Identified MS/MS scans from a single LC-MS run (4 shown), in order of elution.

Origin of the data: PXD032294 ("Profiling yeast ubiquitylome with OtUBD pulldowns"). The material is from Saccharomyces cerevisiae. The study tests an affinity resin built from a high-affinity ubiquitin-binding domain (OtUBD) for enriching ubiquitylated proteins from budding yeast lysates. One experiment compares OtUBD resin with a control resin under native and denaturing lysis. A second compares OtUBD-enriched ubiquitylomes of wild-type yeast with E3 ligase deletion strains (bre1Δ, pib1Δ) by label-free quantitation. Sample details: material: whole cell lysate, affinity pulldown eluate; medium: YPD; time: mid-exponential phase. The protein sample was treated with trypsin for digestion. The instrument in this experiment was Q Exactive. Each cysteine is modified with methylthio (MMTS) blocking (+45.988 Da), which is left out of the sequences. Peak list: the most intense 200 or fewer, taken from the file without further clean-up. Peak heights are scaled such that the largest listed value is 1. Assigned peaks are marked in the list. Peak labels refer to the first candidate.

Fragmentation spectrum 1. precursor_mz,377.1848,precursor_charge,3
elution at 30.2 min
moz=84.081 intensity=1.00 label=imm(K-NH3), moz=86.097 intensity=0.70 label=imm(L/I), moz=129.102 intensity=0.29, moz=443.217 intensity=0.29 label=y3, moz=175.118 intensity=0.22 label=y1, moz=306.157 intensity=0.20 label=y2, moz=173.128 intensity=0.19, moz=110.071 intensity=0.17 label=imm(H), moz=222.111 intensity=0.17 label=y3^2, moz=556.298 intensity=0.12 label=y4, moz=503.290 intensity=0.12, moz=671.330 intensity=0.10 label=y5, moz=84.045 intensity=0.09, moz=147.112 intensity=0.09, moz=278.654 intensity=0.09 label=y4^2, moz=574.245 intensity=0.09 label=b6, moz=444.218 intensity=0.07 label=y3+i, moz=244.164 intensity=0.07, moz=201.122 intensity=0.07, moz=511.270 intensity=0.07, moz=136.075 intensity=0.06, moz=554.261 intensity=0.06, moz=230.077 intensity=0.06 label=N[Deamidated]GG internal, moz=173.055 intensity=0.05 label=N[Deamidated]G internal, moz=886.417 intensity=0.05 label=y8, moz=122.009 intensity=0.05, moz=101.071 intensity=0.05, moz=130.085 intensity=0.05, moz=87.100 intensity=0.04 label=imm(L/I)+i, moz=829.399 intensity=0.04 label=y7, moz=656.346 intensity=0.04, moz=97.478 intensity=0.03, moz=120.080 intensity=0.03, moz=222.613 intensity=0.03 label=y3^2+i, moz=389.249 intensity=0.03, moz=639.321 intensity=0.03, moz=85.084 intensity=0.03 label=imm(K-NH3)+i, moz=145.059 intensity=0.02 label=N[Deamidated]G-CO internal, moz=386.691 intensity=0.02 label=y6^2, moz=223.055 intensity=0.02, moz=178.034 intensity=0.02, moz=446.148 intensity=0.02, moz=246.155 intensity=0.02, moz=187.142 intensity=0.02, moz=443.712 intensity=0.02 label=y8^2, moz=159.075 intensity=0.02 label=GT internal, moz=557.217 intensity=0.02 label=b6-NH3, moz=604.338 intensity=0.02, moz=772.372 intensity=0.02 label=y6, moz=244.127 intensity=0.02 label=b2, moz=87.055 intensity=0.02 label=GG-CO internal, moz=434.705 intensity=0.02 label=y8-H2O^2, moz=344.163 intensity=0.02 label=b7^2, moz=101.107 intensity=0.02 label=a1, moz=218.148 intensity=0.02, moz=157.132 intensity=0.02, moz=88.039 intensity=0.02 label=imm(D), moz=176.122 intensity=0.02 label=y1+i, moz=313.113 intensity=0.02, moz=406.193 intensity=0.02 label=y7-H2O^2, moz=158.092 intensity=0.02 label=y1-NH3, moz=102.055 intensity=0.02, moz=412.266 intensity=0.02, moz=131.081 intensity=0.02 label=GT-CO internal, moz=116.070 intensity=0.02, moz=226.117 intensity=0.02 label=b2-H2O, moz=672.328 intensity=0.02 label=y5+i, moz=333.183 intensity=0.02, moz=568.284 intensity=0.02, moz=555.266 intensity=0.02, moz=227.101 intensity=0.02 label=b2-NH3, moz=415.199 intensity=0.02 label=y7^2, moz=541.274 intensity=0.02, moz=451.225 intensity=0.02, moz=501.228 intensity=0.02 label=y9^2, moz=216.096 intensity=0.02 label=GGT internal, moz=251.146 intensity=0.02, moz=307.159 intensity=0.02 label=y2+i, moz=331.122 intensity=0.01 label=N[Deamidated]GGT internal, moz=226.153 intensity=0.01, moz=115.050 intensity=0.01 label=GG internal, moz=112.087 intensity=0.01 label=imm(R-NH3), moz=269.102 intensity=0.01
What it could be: {"KN[Deamidated]GGTDIHMR": "99%"}

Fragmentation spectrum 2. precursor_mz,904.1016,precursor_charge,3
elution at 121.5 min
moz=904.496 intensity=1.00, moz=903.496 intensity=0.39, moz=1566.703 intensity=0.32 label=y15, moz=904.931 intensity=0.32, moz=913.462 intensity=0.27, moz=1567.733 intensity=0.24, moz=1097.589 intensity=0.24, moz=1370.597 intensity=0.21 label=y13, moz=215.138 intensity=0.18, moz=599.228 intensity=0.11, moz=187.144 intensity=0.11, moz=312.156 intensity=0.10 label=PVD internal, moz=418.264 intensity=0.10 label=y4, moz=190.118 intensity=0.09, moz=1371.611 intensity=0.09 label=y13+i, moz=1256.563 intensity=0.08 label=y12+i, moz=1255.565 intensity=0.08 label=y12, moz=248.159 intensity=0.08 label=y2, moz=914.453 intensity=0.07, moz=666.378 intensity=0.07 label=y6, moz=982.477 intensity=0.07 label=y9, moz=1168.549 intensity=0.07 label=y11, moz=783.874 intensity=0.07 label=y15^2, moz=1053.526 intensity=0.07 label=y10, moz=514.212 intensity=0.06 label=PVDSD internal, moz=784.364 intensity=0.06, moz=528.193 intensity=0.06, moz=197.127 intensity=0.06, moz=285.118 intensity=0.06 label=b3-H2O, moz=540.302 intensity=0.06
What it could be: {"NSTVSN[Deamidated]GVLGAAAPVDSDANSDTFGLTK with an M+1 precursor": "85%"}

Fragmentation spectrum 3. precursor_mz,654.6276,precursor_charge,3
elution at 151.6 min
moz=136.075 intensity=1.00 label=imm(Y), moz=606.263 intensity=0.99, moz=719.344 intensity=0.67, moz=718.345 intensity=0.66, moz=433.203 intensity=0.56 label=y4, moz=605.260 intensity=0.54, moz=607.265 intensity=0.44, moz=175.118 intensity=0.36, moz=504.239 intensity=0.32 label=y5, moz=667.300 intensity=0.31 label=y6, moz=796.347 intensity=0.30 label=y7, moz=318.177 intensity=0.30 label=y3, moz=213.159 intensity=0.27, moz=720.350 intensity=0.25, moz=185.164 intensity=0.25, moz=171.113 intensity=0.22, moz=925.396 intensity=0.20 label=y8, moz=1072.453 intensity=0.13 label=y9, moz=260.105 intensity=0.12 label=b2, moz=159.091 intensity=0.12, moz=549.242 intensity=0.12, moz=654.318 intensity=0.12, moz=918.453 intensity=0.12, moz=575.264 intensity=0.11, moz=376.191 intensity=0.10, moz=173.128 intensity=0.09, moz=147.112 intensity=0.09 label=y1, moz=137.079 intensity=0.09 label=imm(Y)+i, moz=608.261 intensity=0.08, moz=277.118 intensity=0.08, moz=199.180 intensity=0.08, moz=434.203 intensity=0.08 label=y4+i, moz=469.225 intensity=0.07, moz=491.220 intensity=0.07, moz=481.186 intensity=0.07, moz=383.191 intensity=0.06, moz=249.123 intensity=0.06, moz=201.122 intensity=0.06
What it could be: {"MQSIAVEMFEEYAN[Deamidated]GNK": "98%"}

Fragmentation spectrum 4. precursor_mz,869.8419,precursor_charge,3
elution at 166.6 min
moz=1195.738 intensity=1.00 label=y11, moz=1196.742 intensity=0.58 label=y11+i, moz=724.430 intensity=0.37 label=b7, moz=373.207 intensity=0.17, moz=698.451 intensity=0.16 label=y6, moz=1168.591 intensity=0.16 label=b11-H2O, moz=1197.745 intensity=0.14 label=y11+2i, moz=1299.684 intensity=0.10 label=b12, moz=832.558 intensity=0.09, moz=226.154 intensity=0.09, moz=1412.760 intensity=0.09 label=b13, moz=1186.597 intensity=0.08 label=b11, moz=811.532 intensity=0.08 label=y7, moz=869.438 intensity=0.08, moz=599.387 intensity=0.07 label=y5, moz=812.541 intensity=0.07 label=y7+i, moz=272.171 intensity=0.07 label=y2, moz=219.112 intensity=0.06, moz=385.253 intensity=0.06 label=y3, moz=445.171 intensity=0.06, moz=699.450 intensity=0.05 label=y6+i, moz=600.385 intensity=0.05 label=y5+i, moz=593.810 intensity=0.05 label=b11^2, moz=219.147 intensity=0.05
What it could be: {"KAPNITVPDYSIIPTSVLVTLLPR": "90%"}